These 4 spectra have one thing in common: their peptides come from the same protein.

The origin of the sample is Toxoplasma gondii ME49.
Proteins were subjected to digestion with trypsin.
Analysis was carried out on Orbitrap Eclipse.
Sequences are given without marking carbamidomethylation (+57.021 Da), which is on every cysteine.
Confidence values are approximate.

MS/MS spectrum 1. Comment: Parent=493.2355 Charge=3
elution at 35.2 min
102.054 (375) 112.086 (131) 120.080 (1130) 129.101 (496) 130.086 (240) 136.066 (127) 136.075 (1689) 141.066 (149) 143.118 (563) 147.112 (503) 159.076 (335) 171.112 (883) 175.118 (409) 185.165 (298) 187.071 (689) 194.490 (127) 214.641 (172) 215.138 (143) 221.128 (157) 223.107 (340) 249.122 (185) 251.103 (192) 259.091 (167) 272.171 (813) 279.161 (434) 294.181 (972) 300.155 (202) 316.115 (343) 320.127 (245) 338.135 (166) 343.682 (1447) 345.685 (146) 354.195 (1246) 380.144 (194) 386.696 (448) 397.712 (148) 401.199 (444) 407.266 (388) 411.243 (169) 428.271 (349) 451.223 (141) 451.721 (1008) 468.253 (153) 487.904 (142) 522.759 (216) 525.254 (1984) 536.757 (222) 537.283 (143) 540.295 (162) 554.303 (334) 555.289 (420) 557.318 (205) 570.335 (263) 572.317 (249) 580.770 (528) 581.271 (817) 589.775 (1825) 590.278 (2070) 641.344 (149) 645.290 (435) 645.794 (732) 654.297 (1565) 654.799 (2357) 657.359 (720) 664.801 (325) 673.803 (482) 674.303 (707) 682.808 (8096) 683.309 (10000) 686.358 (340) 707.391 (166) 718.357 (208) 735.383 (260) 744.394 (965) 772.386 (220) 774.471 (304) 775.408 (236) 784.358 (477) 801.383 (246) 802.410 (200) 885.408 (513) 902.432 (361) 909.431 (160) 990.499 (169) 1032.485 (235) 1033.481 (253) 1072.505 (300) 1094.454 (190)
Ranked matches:
1) LGEEFTDEERPR [almost certain]
Marked peaks:
175.12,y1 +R
272.17,y2 +P
428.27,y3 +R
214.64,y3^2
557.32,y4 +E
279.16,y4^2
686.36,y5 +E
343.68,y5^2
801.38,y6 +D
401.20,y6^2
902.43,y7 +T
451.72,y7^2
525.25,y8^2 +F
589.78,y9^2 +E
654.30,y10^2 +E
682.81,y11^2 +G
171.11,b2 +LG
300.16,b3 +E
411.24,y3-NH3
540.30,y4-NH3
784.36,y6-NH3
885.41,y7-NH3
580.77,y9-H2O^2
645.29,y10-H2O^2
673.80,y11-H2O^2
143.12,a2
159.08,int. GE-CO
187.07,int. GE
221.13,int. FT-CO
249.12,int. FT
259.09,int. EE
316.12,int. GEE
102.05,imm E
112.09,imm R-NH3
120.08,imm F
590.28,y9^2 iso1
654.80,y10^2 iso1
674.30,y11-H2O^2 iso1
683.31,y11^2 iso1
Likely co-fragmented peptide: KRAESYSSYIFK, 3+, precursor 493.59. Ions: y1 147.11, y2 294.18, y3 407.27, b5 572.32, y5 657.36, b6 735.38, y6 744.39, b9 1072.51

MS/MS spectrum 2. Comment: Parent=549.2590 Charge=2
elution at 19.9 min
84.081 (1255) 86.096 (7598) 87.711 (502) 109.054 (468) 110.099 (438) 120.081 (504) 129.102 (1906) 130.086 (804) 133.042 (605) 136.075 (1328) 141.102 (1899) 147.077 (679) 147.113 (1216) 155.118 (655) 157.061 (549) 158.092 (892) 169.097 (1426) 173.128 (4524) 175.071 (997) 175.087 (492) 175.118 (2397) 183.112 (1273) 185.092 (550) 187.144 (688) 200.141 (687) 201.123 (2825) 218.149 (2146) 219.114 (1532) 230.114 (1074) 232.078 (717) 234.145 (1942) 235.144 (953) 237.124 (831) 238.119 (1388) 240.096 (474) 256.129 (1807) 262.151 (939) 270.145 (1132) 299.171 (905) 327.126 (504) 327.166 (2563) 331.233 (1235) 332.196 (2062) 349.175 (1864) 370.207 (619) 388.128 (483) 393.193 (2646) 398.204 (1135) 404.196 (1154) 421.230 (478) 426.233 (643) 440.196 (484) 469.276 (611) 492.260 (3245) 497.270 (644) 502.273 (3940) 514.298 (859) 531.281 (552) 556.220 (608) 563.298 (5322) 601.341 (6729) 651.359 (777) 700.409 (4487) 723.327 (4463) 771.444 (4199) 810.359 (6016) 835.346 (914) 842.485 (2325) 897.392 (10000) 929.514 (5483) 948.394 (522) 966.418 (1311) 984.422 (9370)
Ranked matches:
1) LSSSCAVMSR [almost certain]
Marked peaks:
175.12,y1 +R
262.15,y2 +S
393.19,y3 +M
492.26,y4 +V
563.30,y5 +A
723.33,y6 +C
810.36,y7 +S
897.39,y8 +S
984.42,y9 +S
201.12,b2 +LS
158.09,y1-NH3
440.20,y8-H2O^2
966.42,y9-H2O
183.11,b2-H2O
270.15,b3-H2O
173.13,a2
147.08,int. SS-CO
157.06,int. SS-H2O
175.07,int. SS
86.10,imm L/I
133.04,imm C(cam)

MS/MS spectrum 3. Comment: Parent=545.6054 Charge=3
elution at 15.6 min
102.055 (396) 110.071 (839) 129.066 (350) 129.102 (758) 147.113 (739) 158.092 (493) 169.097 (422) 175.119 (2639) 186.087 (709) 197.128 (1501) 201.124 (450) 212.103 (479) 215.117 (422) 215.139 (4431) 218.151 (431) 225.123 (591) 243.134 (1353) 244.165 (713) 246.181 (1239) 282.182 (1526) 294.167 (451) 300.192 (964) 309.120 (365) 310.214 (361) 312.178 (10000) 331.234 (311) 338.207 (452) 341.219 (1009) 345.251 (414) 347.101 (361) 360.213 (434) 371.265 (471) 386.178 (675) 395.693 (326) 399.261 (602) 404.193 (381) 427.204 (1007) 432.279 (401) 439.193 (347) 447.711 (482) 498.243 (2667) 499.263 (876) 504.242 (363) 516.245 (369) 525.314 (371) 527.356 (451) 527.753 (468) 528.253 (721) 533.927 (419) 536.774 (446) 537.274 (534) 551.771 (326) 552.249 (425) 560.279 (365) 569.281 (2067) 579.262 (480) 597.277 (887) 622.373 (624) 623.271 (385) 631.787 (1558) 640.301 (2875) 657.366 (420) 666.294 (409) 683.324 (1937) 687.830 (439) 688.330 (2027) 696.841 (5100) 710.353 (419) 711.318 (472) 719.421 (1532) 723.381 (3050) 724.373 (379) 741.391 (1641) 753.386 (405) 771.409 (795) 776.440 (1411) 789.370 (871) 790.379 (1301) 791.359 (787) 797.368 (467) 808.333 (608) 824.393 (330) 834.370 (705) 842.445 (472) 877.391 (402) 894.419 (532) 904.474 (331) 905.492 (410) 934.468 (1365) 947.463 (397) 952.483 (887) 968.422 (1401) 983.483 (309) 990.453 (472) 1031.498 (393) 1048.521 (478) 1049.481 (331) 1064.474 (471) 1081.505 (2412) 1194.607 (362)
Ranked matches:
1) ELINRDPNNAADHR [almost certain]
Marked peaks:
175.12,y1 +R
312.18,y2 +H
427.20,y3 +D
498.24,y4 +A
569.28,y5 +A
683.32,y6 +N
797.37,y7 +N
894.42,y8 +P
447.71,y8^2
640.30,y11^2 +NRD
696.84,y12^2 +I
753.39,y13^2 +L
243.13,b2 +EL
741.39,b6
952.48,b8 +PN
158.09,y1-NH3
294.17,y2-H2O
552.25,y5-NH3
666.29,y6-NH3
877.39,y8-NH3
631.79,y11-NH3^2
687.83,y12-H2O^2
688.33,y12-NH3^2
225.12,b2-H2O
338.21,b3-H2O
723.38,b6-H2O
934.47,b8-H2O
1048.52,b9-H2O
560.28,b10-H2O^2
102.06,a1
215.14,a2
186.09,int. NA
212.10,int. PN
341.22,int. LIN
386.18,int. NRD
499.26,int. INRD
110.07,imm H

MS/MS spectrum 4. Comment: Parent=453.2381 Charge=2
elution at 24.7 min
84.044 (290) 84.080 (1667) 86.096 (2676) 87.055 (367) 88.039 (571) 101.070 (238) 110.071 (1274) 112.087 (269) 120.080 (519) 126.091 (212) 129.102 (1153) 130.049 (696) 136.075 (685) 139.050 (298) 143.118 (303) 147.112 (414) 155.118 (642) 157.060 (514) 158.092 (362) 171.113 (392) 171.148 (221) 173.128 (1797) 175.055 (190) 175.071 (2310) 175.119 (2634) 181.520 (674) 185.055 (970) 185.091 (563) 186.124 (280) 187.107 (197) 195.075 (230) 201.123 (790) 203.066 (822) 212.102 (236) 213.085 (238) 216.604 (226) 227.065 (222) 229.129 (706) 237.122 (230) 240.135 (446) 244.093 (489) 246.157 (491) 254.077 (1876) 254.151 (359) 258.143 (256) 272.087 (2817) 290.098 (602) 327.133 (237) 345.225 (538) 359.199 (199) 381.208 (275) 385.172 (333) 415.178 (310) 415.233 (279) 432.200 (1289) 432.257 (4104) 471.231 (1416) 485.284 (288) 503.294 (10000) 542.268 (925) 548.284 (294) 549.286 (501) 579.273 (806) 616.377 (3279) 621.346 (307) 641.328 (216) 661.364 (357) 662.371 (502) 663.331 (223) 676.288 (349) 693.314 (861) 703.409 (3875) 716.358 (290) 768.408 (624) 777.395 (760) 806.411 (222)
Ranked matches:
1) DSSLASVAR [almost certain]
Marked peaks:
175.12,y1 +R
246.16,y2 +A
345.23,y3 +V
432.26,y4 +S
503.29,y5 +A
616.38,y6 +L
703.41,y7 +S
203.07,b2 +DS
290.10,b3 +S
158.09,y1-NH3
229.13,y2-NH3
415.23,y4-NH3
485.28,y5-H2O
185.06,b2-H2O
272.09,b3-H2O
385.17,b4-H2O
88.04,a1
175.07,a2
143.12,int. VA-CO
171.11,int. VA
173.13,int. SL-CO
187.11,int. SV
201.12,int. SL
240.14,int. ASV-H2O
258.14,int. ASV
86.10,imm L/I
112.09,imm R-NH3

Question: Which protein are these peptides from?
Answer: Corepressor complex CRC230 (CRC230, S8EVD3).